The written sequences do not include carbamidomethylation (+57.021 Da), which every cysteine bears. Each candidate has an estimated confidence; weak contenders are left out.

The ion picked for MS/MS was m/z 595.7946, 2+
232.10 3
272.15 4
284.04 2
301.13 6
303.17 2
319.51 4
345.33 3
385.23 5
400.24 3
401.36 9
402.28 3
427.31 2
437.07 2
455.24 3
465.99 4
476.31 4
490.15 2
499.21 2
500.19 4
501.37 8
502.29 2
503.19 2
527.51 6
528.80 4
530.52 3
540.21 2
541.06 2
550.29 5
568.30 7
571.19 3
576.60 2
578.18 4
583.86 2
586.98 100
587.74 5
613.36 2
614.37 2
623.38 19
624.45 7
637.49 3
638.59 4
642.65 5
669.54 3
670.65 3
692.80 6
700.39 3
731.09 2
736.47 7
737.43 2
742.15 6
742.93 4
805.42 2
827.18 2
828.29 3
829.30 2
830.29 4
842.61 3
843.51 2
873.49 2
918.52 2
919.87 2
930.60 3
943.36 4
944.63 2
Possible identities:
1. EMGHIFMLGR (confidence 99%)
Modified residues: none; Monoisotopic mass: 1189.5736 Da; Matched intensity: 49%; Bond coverage: 6 of 9; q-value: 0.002; Protein: Proline--tRNA ligase (proS, U1F940); Taxon: Cutibacterium granulosum; Measured neutral mass: 1189.575 Da; Peptide ends: one end was not made by the enzyme
Labelled peaks: 232.10: y2, 345.33: y3, 455.24: b4, 476.31: y4, 550.29: b5-H2O, 568.30: b5, 586.98: precursor-H2O^2+, 623.38: y5, 624.45: y5 13C, 736.47: y6, 737.43: y6 13C, 930.60: y8

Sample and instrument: The sample was prepared from Cutibacterium granulosum DSM 20700. Enzyme: trypsin. Spectra were recorded on Orbitrap Fusion Lumos using CID fragmentation. Fragment m/z values are accurate only to about 0.5.